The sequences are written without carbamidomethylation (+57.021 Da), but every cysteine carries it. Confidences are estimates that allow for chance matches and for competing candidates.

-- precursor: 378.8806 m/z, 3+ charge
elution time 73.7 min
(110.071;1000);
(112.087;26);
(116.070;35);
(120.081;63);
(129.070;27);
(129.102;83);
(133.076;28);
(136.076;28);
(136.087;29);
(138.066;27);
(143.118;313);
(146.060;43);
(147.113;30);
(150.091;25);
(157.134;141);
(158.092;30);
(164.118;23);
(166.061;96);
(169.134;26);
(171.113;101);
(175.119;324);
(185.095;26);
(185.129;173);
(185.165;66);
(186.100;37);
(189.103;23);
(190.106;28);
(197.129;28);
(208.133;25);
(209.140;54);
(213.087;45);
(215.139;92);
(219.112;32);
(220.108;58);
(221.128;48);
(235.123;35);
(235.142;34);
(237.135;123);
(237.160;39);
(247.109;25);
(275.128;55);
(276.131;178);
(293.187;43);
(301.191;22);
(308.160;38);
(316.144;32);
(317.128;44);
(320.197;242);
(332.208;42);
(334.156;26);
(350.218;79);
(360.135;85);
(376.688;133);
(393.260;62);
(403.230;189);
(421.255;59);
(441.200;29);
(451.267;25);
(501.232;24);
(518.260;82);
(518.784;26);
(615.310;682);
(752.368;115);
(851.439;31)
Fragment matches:
175.119  y1+ +R
403.230  y3+ +LD
518.260  y4+ +D
615.310  y5+ +P
308.160  y5++
752.368  y6+ +H
376.688  y6++
851.439  y7+ +V
171.113  b2+ +VA
158.092  y1-NH3+
501.232  y4-NH3+
143.118  a2+
157.134  int(AL-CO)
185.129  int(AL)
209.140  int(VH-CO)
213.087  int(PD)
237.135  int(VH)
350.218  int(LVH)
421.255  int(ALVH)
441.200  int(PDLD)
110.071  H immonium
112.087  R-NH3 immonium
Peptide call: VALVHPDLDR
Reliability: secure, 99%
Formula: C50H83N15O15 | Theoretical neutral mass: 1133.6193 Da | Matched intensity: 65% | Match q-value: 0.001 | Protein: Eukaryotic translation initiation factor 6 (EIF6, P56537) | Location: 114-123 | Taxon: Homo sapiens | Cleavage: one end was not made by the enzyme

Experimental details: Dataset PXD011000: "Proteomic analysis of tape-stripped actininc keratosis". The sample is from Homo sapiens. Sample conditions: material: skin stratum corneum (tape strip); clinical group: actinic keratosis lesion. The proteins were cleaved with trypsin. Instrument: Q Exactive; fragmentation: HCD.